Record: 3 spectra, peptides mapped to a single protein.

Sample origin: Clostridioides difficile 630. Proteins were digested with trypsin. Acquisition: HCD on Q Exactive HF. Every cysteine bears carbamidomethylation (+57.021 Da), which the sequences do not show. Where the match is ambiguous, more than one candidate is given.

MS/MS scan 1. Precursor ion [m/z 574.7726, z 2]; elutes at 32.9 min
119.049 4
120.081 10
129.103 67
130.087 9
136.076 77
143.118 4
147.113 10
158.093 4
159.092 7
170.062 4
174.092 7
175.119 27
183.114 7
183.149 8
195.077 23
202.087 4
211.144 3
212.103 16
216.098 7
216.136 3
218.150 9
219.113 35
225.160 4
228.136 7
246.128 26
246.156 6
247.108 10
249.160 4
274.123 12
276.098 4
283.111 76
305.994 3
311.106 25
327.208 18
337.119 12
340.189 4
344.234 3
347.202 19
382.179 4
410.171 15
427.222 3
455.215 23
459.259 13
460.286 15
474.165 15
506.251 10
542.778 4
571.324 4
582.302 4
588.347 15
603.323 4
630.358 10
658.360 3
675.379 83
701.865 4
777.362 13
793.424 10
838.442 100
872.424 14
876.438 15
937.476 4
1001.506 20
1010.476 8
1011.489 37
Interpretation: M[Oxidation]YYSQITAR - 99%
Assignments: 136.076 Imm-Y, 158.093 y1-NH3, 175.119 y1, 216.098 int. SQ, 246.156 y2, 247.108 b2-CH4SO, 283.111 a2, 311.106 b2, 347.202 y3, 410.171 b3-CH4SO, 460.286 y4, 474.165 b3, 542.778 parent-CH4SO²⁺, 571.324 y5-NH3, 588.347 y5, 675.379 y6, 838.442 y7, 1001.506 y8

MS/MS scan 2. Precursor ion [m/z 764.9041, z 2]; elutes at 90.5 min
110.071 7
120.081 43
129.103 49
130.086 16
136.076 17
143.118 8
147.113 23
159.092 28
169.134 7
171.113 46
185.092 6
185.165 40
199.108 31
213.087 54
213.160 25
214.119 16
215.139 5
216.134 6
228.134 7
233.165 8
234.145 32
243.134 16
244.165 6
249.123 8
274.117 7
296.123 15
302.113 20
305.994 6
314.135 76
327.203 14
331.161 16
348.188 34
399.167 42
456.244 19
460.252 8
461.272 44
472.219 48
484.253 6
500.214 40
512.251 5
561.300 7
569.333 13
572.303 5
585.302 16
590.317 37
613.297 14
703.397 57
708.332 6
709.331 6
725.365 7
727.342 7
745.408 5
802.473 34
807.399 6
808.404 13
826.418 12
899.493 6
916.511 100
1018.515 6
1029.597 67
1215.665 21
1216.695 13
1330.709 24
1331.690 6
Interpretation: TPDWINVLELNSK - 99%
Assignments: 129.103 y1-H2O, 130.086 y1-NH3, 147.113 y1, 159.092 Imm-W, 171.113 a2, 185.092 int. PD-CO, 185.165 int. VL-CO, 199.108 b2, 213.087 int. PD, 213.160 int. VL, 214.119 int. NV, 215.139 int. LE-CO, 216.134 y2-H2O, 228.134 int. IN, 234.145 y2, 243.134 int. LE, 274.117 int. DW-CO, 296.123 b3-H2O, 302.113 int. DW, 314.135 b3, 327.203 int. INV, 331.161 y3-NH3, 348.188 y3, 399.167 int. PDW, 456.244 int. NVLE, 461.272 y4, 472.219 a4, 500.214 b4, 512.251 int. PDWI, 572.303 y5-H2O, 585.302 a5, 590.317 y5, 613.297 b5, 703.397 y6, 709.331 b6-H2O, 725.365 int. PDWINV, 727.342 b6, 802.473 y7, 808.404 b7-H2O, 826.418 b7, 899.493 y8-NH3, 916.511 y8, 1029.597 y9, 1215.665 y10, 1330.709 y11

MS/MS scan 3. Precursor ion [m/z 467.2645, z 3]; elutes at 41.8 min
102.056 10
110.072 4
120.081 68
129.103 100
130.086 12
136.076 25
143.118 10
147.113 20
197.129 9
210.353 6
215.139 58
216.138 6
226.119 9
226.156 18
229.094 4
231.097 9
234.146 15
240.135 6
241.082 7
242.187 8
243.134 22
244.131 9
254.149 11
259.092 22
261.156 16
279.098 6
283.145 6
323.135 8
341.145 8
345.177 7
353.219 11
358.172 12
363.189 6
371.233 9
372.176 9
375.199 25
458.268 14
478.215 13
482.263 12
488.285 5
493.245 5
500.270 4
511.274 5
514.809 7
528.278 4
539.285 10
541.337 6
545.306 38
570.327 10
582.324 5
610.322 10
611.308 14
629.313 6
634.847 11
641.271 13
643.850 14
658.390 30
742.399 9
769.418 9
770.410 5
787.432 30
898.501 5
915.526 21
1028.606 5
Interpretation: IEEIKEIGINNK - 99%
Assignments: 102.056 Imm-E, 129.103 y1-H2O, 130.086 y1-NH3, 147.113 y1, 215.139 a2, 229.094 int. NN, 231.097 int. EE-CO, 241.082 int. EE-H2O, 242.187 int. IK, 243.134 b2, 244.131 y2-NH3, 259.092 int. EE, 261.156 y2, 358.172 y3-NH3, 363.189 b6-NH3²⁺, 372.176 b3, 375.199 y3, 458.268 y8²⁺, 488.285 y4, 500.270 int. EEIK, 514.809 y9²⁺, 528.278 y5-NH3, 545.306 y5, 634.847 y11-H2O²⁺, 643.850 y11²⁺, 658.390 y6, 742.399 b6, 769.418 y7-H2O, 770.410 y7-NH3, 787.432 y7, 898.501 y8-NH3, 915.526 y8, 1028.606 y9

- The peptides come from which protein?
  Rhamnogalacturonase A/B/Epimerase-like pectate lyase domain-containing protein (CD630_30240, Q184L3).

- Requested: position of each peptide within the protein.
  TPDWINVLELNSK (7-19), IEEIKEIGINNK (215-226), MYYSQITAR (251-259).

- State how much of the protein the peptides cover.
  Residues covered: 34; residues in the protein: 448; coverage: 8%.